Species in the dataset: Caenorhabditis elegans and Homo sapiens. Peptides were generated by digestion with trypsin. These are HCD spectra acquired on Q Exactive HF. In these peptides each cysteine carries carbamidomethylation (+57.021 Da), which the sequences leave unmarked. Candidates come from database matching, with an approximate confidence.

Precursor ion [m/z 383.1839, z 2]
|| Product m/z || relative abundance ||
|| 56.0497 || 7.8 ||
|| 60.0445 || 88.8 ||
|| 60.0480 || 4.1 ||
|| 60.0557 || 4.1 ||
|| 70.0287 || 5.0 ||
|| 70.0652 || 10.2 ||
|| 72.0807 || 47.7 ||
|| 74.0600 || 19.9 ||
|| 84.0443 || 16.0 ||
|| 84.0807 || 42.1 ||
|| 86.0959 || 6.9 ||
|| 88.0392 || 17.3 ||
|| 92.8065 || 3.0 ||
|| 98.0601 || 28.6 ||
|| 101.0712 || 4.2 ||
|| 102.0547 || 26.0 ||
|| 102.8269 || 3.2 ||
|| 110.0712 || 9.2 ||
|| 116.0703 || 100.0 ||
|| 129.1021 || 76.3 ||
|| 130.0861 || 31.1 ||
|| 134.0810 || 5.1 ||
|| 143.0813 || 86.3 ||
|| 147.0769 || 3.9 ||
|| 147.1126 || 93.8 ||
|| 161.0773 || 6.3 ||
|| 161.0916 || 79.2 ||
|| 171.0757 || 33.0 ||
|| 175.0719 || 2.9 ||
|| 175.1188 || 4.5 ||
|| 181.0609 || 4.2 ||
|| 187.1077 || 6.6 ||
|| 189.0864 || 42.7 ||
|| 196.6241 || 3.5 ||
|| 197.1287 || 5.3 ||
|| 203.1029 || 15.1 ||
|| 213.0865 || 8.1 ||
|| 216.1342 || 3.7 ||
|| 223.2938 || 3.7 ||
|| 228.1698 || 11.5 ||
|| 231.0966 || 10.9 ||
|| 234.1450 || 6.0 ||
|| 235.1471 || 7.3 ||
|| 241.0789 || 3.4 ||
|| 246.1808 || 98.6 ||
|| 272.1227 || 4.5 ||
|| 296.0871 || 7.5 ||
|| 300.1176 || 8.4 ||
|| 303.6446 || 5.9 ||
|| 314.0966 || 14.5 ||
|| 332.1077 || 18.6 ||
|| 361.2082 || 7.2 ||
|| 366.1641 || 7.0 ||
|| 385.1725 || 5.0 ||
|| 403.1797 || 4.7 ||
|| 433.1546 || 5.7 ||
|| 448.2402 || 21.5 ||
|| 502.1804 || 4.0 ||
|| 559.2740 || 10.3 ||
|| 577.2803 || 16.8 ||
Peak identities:
  246.1808 y2
  147.1126 y1
  60.0445 a1
  161.0916 a2
  129.1021 y1-H2O
  72.0807 imm V
  189.0864 b2
  84.0807 imm K-NH3
  171.0757 b2-H2O
  130.0861 y1-NH3
  102.0547 imm E
  448.2402 y4
  74.0600 imm T
  332.1077 internal-ESD
  88.0392 imm D
  577.2803 y5
  84.0443 imm E-H2O
  203.1029 internal-TE-CO
  314.0966 internal-ESD-H2O
  228.1698 y2-H2O
  231.0966 internal-TE
  559.2740 y5-H2O
  300.1176 b3-H2O
  213.0865 internal-TE-H2O
  361.2082 y3
  433.1546 internal-TESD
  502.1804 b5-H2O
Rank 1: STESDVK - confident, 99%
Calculated mass: 764.3552 Da
Precursor mass error: -2.6 ppm
Backbone bonds with an ion: 5 of 6
Protein match: Ribosomal biogenesis protein LAS1L (LAS1L, Q9Y4W2)
Protein positions: 235-241
Species: Homo sapiens
Measured neutral mass: 764.353 Da